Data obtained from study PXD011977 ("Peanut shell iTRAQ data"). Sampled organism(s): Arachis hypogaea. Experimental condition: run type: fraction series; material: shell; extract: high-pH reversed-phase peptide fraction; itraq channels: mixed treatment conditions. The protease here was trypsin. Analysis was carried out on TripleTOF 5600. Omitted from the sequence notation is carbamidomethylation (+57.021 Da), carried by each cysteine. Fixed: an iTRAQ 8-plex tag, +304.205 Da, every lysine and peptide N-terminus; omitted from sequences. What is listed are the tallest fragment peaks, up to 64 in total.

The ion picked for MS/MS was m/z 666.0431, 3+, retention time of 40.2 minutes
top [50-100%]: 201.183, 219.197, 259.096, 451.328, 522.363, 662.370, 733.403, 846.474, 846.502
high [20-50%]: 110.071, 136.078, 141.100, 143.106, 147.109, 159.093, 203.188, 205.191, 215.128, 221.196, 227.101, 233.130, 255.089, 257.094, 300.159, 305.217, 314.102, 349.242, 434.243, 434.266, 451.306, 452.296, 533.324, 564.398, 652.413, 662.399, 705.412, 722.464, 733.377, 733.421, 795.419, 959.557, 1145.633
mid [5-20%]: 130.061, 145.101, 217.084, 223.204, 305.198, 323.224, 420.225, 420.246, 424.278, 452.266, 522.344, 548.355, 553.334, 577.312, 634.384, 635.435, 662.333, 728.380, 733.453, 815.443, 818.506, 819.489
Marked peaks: 522.363 is y2; 662.370 is b3; 733.403 is b4; 846.474 is b5; 959.557 is b6; 1145.633 is b8; 722.464 is y4; 634.384 is a3; 635.435 is y3
Putative peptide: ELDALLADESLAK (0.99)
Molecular formula: C74[13C]14H150N20[15N]2O29 | Theoretical neutral mass: 1995.1349 Da | Mass error: -13.8 ppm | Matched intensity: 22% | Cleavages seen: 8 of 12 | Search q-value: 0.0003 | Taxon: Arachis hypogaea | Order taken from the database: E1-D3, A7-D8, A12-K13